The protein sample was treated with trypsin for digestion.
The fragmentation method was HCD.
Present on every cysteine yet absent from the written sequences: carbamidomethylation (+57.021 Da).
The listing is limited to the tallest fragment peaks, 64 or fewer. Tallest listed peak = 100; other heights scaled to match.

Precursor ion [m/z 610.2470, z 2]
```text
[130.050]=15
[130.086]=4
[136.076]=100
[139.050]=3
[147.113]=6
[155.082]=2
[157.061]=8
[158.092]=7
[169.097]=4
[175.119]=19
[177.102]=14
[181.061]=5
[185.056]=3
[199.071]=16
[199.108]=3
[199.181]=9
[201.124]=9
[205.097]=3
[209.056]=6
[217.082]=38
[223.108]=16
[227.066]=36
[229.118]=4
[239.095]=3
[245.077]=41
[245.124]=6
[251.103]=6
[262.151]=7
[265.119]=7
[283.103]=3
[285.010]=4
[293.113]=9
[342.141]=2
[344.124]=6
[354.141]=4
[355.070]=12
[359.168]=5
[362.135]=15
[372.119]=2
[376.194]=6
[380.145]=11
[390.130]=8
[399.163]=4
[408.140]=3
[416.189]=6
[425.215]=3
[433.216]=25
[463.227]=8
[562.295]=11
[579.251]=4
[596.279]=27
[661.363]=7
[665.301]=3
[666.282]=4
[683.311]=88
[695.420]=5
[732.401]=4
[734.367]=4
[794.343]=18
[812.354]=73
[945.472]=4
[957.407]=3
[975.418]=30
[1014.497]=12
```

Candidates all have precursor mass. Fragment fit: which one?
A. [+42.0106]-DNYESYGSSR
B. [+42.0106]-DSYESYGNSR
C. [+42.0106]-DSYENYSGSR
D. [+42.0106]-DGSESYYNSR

[+42.0106]-DSYESYGNSR, candidate B.

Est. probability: 0.99
Matched peaks:
  175.119 y1
  262.151 y2
  376.194 y3
  433.216 y4
  596.279 y5
  683.311 y6
  812.354 y7
  975.418 y8
  245.077 b2
  408.140 b3
  158.092 y1-NH3
  245.124 y2-NH3
  359.168 y3-NH3
  416.189 y4-NH3
  579.251 y5-NH3
  665.301 y6-H2O
  666.282 y6-NH3
  794.343 y7-H2O
  957.407 y8-H2O
  227.066 b2-H2O
  390.130 b3-H2O
  130.050 a1
  217.082 a2
  380.145 a3
  223.108 internal-SY-CO
  251.103 internal-SY
  265.119 internal-YE-CO
  293.113 internal-YE
  136.076 imm. Y